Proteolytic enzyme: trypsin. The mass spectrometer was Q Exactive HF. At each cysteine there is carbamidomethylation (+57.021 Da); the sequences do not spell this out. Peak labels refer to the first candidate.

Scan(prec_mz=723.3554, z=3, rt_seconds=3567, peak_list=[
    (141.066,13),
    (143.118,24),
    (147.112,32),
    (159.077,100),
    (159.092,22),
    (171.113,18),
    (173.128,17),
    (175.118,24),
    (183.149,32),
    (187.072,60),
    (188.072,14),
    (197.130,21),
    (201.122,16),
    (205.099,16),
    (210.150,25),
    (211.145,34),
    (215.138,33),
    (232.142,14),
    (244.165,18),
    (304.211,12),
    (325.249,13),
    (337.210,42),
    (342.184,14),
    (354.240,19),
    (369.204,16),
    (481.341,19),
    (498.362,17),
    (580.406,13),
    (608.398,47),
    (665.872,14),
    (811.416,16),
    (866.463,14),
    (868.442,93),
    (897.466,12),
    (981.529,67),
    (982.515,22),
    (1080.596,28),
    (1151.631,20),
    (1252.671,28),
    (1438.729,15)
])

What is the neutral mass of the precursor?
2167.044 Da; that is (m/z − 1.00728) times 3.

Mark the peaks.
a2 at 159.077; y8 at 868.442; y9 at 981.529; b2 at 187.072; internal-PL at 211.145; internal-PL-CO at 183.149; y10 at 1080.596; y12 at 1252.671; y1 at 175.118; internal-AV-CO at 143.118; imm. W at 159.092; y11 at 1151.631; internal-AV at 171.113; y3 at 369.204; y7 at 811.416; y13 at 1438.729; y2 at 232.142; internal-PLM at 342.184

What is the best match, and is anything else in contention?
DASDPLMWTAVIGTNNIHGR
Certainty: 99%

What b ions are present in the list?
b2.

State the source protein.
Transmembrane protease serine 12 (TMPRSS12, Q86WS5), residues 126 to 145.

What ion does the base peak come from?
m/z 159.077 corresponds to a2, i.e. the first 2 residues (DA), charge 1+, minus CO.